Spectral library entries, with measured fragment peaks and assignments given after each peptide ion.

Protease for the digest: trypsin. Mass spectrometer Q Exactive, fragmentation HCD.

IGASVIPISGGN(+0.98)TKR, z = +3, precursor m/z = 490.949
110.071 (4)
120.081 (21)
129.102 (28)
130.086 (6)
132.081 (5)
136.076 (96)
143.118 (15) (a2)
147.113 (10)
159.113 (6)
171.113 (35) (b2)
171.149 (11)
173.128 (50)
175.119 (29) (y1)
177.102 (20)
183.149 (38)
185.165 (7)
187.108 (8)
197.128 (5)
198.087 (6) (internal GAS-H2O)
199.144 (4)
199.181 (4)
201.123 (19)
202.634 (5) (y3 2+)
211.144 (19)
216.098 (8) (internal GAS)
219.149 (5)
235.144 (76)
240.134 (16) (internal ASV-H2O)
242.150 (7) (b3)
258.145 (8) (internal ASV)
263.139 (10)
269.161 (9)
287.171 (5)
290.186 (7)
297.155 (27)
298.176 (5) (internal PIS)
311.171 (7) (b4-H2O)
315.166 (17) (internal GASV)
329.181 (4) (b4)
339.203 (9)
360.685 (5) (y7 2+)
400.255 (8) (a5)
404.261 (32) (y3)
405.225 (4)
410.240 (8) (b5-H2O)
428.250 (9) (b5)
435.238 (5)
465.754 (27) (y9 2+)
469.223 (5)
512.781 (5)
522.295 (4) (y10 2+)
541.343 (12)
576.311 (4) (y5)
576.810 (13)
605.344 (13)
633.330 (11) (y6)
633.853 (5)
656.372 (41)
720.366 (100) (y7)
755.441 (6)
819.439 (8)
833.448 (10) (y8)
930.500 (60) (y9)
1043.584 (4) (y10)
ID confidence: 0.98

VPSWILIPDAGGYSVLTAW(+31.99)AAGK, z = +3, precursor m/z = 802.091
173.128 (75)
175.118 (12)
185.092 (13)
185.164 (22)
186.087 (11) (internal AGG)
187.107 (16) (y2-NH3)
197.128 (20) (b2)
201.123 (48)
204.134 (29) (y2)
213.086 (31)
213.159 (15)
215.139 (21)
228.134 (16)
233.091 (12)
242.149 (16)
243.108 (19)
243.134 (13)
244.092 (12) (internal DAG)
275.170 (26) (y3)
284.123 (21) (internal PDA)
290.113 (22)
330.165 (41)
335.191 (20)
341.144 (19) (internal PDAG)
341.217 (17)
346.208 (25) (y4)
356.192 (15)
361.150 (18) (internal AW(+31.99)A)
371.171 (22) (internal PSW)
391.160 (15) (internal TAW(+31.99))
398.166 (11) (internal PDAGG)
443.249 (18)
462.197 (12) (internal TAW(+31.99)A)
464.235 (16)
472.276 (38)
484.254 (38) (internal PSWI)
533.234 (24)
537.264 (13)
547.250 (13) (y5-NH3)
564.277 (28) (y5)
575.267 (12)
583.323 (24) (b5)
592.291 (15)
597.339 (51) (internal PSWIL)
630.250 (25)
635.313 (48) (y6)
648.262 (16)
696.406 (45) (b6)
702.413 (12)
705.377 (58)
710.422 (53) (internal PSWILI)
736.361 (96) (y7)
781.497 (15) (a7)
809.490 (99) (b7)
818.462 (24)
849.445 (100) (y8)
946.516 (13)
948.515 (26) (y9)
1029.512 (13)
1035.544 (41) (y10)
1060.563 (24)
1206.651 (37) (b12)
1229.626 (17)
1438.731 (13) (b14-H2O)
ID confidence: 0.90

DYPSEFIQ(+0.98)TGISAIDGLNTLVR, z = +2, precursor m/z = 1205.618
167.081 (14) (internal PS-H2O)
175.119 (24) (y1)
185.092 (20) (internal PS)
217.082 (5) (internal SE)
251.102 (17) (a2)
274.187 (9) (y2)
277.118 (6) (internal EF)
279.098 (10) (b2)
286.140 (6) (internal IDG)
296.124 (55) (internal PSE-H2O)
314.135 (43) (internal PSE)
331.161 (8)
364.151 (7) (internal SEF)
376.150 (5) (b3)
387.272 (8) (y3)
390.202 (4) (internal EFI)
433.208 (15)
443.193 (6)
461.203 (55) (internal PSEF)
488.319 (8) (y4)
530.225 (9)
546.293 (13)
556.205 (5)
556.276 (6)
558.220 (5)
574.217 (11) (b5-H2O)
574.287 (23) (internal PSEFI)
576.229 (5)
592.226 (10) (b5)
602.363 (15) (y5)
685.319 (5)
689.314 (7)
703.328 (18) (internal PSEFIQ(+0.98))
711.296 (6) (a6)
715.443 (4) (y6)
721.283 (5) (b6-H2O)
739.294 (18) (b6)
772.467 (94) (y7)
786.370 (6)
804.380 (7)
824.383 (5) (a7)
843.386 (4)
852.377 (13) (b7)
861.400 (6)
887.493 (34) (y8)
974.479 (5)
981.419 (6) (b8)
1000.578 (28) (y9)
1058.060 (7) (y20-NH3 2+)
1067.066 (9)
1071.616 (33) (y10)
1082.467 (5) (b9)
1139.490 (5) (b10)
1158.648 (100) (y11)
1271.732 (23) (y12)
1328.753 (78) (y13)
1429.800 (75) (y14)
1540.835 (15) (y15-H2O)
1558.844 (89) (y15)
1671.929 (41) (y16)
1818.995 (31) (y17)
1948.042 (4) (y18)
1949.017 (6)
2035.073 (6) (y19)
ID confidence: 0.99